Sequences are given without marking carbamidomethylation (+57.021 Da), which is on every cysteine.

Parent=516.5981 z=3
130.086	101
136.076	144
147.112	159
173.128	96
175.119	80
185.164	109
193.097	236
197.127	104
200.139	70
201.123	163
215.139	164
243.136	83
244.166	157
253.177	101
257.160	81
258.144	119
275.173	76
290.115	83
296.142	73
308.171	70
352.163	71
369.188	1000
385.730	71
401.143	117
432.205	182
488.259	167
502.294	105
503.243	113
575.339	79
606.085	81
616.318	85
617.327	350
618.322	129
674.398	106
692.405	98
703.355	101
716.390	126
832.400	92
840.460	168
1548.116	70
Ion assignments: y1 147.112 | y2 275.173 | y4 502.294 | y5 617.327 | y6 716.390 | b3 432.205 | b4 503.243 | b5 616.318 | b6 703.355 | b7 832.400 | y1-NH3 130.086 | y2-H2O 257.160 | y2-NH3 258.144 | y4-NH3²⁺ 243.136 | y11-H2O²⁺ 618.322
Best match: FFHALSEVDNIQK, confident
Mods: none
Molecular formula: C71H106N18O21
Calculated monoisotopic mass: 1546.7780 Da
Error: -3.6 ppm
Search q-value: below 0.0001
Organism: Saccharomyces cerevisiae
Observed mass: 1546.772 Da
Order not shown by the fragments: F1-H3, N10-I11

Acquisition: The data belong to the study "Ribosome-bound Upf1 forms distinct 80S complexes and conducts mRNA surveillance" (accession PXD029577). organism=Saccharomyces cerevisiae. The sample: method: Orbitrap Fusion Lumos, C-terminal FLAG tag dataset. The proteins underwent trypsin digestion.